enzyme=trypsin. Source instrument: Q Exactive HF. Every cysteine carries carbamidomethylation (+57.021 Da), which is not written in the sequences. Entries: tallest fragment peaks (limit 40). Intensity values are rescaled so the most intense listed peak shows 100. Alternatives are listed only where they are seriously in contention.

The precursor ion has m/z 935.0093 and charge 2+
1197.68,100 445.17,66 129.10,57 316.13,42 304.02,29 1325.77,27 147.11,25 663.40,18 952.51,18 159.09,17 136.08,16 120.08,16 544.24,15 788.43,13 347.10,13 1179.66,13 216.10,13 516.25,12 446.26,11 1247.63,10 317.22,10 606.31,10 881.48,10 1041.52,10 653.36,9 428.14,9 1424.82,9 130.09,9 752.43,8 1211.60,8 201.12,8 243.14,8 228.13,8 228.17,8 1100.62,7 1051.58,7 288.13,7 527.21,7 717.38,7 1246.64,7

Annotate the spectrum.
1197.68 = y11, 445.17 = b3, 129.10 = y1-H2O, 316.13 = b2, 1325.77 = y12, 147.11 = y1, 663.40 = y12++, 159.09 = Imm-W, 544.24 = b4, 1179.66 = y11-H2O, 516.25 = a4, 446.26 = y4, 317.22 = y3, 606.31 = b10++, 653.36 = int(PSLQNI), 1424.82 = y13, 130.09 = y1-NH3, 1211.60 = b10, 201.12 = int(SL), 228.13 = int(NI), 228.17 = y2-H2O, 1100.62 = y10, 288.13 = a2

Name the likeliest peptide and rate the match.
WEEVKPSLQNIVEAVK (99%)

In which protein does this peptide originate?
5-methyltetrahydropteroyltriglutamate--homocysteine S-methyltransferase (metE, A0AAI8QHW5), residues 732 to 747.